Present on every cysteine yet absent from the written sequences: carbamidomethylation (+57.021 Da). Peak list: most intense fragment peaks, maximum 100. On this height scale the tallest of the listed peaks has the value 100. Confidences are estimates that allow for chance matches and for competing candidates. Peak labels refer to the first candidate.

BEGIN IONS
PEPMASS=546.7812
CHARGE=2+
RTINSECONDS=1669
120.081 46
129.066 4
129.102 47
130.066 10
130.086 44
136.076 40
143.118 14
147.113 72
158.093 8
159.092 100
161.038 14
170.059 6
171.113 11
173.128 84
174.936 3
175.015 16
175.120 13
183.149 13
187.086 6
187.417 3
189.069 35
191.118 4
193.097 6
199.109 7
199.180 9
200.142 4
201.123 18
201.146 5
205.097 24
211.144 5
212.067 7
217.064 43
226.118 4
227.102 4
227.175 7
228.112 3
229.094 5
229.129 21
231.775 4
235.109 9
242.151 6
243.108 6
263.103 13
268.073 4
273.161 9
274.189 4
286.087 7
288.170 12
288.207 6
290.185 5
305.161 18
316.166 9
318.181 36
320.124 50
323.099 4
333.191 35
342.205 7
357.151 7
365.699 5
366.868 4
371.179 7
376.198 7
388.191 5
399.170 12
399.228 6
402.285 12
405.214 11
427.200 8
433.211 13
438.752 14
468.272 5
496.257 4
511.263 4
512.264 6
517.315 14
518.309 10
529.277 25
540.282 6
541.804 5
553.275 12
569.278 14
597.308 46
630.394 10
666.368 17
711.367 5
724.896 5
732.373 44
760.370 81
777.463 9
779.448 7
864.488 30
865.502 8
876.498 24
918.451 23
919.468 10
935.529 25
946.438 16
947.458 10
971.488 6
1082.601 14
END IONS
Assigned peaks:
ion	m/z
y1	147.113
y2	333.191
y3	496.257
y4	553.275
y5	666.368
y6	779.448
y7	876.498
y7²⁺	438.752
b2	217.064
b4	427.200
b5	540.282
b6	597.308
b7	760.370
b8	946.438
y1-H2O	129.102
y1-NH3	130.086
y2-NH3	316.166
a2	189.069
a7	732.373
a8	918.451
immonium Y	136.076
immonium W	159.092
First choice: M(+15.99)S(-18.01)PILGYWK
How sure: good
Alternatives: none close
Modified residues: oxidation on M1 and dehydration on S2
Elemental formula: C53H77N11O12S
Calculated mass: 1091.5474 Da
Error: +0.4 ppm
Bond coverage: 7 of 8
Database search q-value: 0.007
Species: Schistosoma japonicum
Observed mass: 1091.548 Da

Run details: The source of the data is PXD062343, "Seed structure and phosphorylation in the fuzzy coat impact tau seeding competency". Taxon: Homo sapiens. Sample details: treatment: SAPK4 (MAPK13) kinase. Proteolysis was carried out with trypsin. The spectra come from Orbitrap Exploris 480, and fragmentation was by HCD.